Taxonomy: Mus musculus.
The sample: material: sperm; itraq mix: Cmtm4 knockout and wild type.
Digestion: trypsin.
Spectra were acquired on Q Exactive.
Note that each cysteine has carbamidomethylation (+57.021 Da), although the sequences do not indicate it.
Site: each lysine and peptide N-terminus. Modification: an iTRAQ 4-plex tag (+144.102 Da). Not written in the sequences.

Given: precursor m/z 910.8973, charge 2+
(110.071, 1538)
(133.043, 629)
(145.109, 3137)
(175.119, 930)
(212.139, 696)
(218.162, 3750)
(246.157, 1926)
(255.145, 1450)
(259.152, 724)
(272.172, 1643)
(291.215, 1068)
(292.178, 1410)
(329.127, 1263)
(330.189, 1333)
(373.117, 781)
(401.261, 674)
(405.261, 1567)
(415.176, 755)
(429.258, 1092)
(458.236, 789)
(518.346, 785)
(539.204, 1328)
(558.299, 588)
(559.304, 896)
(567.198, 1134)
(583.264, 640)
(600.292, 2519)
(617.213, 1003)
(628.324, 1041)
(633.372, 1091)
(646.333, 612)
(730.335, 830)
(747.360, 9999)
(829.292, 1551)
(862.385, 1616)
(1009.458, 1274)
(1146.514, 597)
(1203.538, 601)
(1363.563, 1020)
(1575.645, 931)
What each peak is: y1 (175.119); y2 (272.172); y5 (600.292); y6 (747.360); y7 (862.385); y8 (1009.458); y9 (1146.514); y10 (1203.538); y11 (1363.563); y13 (1575.645); b1 (246.157); b3 (458.236); y2-NH3 (255.145); y3-NH3 (415.176); y5-NH3 (583.264); y6-NH3 (730.335); a1 (218.162); int(PAC) (329.127); int(PDC) (373.117); int(PDCGH) (567.198); immonium H (110.071); immonium C(cam) (133.043); intact tag (145.109)
Candidates, best first:
* TPDCGHFDFPACPR: 0.99
Modifications: only the fixed ones
Elemental formula: C76[13C]3H113N22[15N]O23S2
Calculated monoisotopic mass: 1819.7892 Da
Mass error: -5.0 ppm
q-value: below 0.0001
Neutral mass: 1819.780 Da
Order taken from the database: P2-D3, P10-C12